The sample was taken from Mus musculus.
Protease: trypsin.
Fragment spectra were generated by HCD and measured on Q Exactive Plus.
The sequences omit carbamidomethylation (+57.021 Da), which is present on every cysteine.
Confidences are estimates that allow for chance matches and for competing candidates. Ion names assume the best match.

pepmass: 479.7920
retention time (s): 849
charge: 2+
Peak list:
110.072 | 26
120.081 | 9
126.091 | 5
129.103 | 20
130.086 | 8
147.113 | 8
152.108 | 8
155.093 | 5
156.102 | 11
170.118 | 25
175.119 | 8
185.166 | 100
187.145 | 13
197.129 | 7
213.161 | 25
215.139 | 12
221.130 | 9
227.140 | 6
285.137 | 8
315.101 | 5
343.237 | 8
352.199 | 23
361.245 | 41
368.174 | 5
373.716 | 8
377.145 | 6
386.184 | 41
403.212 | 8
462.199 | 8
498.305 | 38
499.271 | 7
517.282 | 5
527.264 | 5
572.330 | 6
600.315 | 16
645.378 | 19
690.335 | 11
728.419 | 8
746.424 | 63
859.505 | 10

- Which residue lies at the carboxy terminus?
  K = lysine.

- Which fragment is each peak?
  147.11,y1
361.25,y2
498.31,y3
645.38,y4
746.42,y5
373.72,y5++
859.51,y6
213.16,b2
129.10,y1-H2O
130.09,y1-NH3
343.24,y2-H2O
728.42,y5-H2O
185.17,a2
187.15,int(IT-CO)
197.13,int(IT-H2O)
215.14,int(IT)
285.14,int(FH)
352.20,int(HK[hydroxyisobutyryl])
368.17,int(TFH-H2O)
386.18,int(TFH)
499.27,int(FHK[hydroxyisobutyryl])
600.32,int(TFHK[hydroxyisobutyryl])
110.07,H immonium
120.08,F immonium

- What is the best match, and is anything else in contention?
  VITFHK[hydroxyisobutyryl]K
How sure: highly likely

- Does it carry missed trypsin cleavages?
  Missed sites: 0.

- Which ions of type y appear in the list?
  y1, y2, y3, y4, y5 and y6.

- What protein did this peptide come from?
  Heat shock 70 kDa protein 4L (Hspa4l, P48722), residues 431 to 437.

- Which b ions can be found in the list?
  b2.